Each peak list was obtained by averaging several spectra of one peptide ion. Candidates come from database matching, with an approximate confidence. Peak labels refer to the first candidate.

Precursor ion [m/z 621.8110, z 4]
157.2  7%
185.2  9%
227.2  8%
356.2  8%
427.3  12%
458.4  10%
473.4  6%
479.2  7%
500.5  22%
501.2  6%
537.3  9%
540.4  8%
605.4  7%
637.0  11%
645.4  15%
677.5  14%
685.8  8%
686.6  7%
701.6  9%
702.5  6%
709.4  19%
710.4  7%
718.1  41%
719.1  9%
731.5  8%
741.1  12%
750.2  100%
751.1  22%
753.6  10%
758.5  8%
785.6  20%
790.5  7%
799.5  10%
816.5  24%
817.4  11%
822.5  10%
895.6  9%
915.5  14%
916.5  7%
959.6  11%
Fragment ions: [(537.3, "y4"), (709.4, "y6 +GD"), (822.5, "y7 +I"), (959.6, "y8 +H"), (637.0, "y11++ +EAL"), (701.6, "y12++ +E"), (750.2, "y13++ +P"), (500.5, "y13+++"), (785.6, "y14++ +A"), (185.2, "b2 +IA"), (427.3, "b4 +LE"), (645.4, "b6 +M[Oxidation]A"), (816.5, "b8 +GN"), (915.5, "b9 +V"), (458.4, "b9++"), (741.1, "y13-H2O++"), (799.5, "b8-NH3"), (157.2, "a2"), (710.4, "y6 isotope"), (817.4, "b8 isotope"), (916.5, "b9 isotope")]
Sequences that fit:
1. IALEM[Oxidation]AGNVAPEEALHIGDSM[Oxidation]RK | 99%
PTMs: oxidation on M5 and oxidation on M21
Chemical formula: C104H174N30O36S2
Monoisotopic mass: 2483.2148 Da
Share of listed intensity explained: 64%
Residues the ladder does not order: I1-A2, L3-E4, M5-A6, G7-N8, E13-L15, G18-D19, S20-K23

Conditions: Species sampled: Zea mays. Tandem mass spectra were obtained by HCD. Fragment m/z values are accurate only to about 0.5.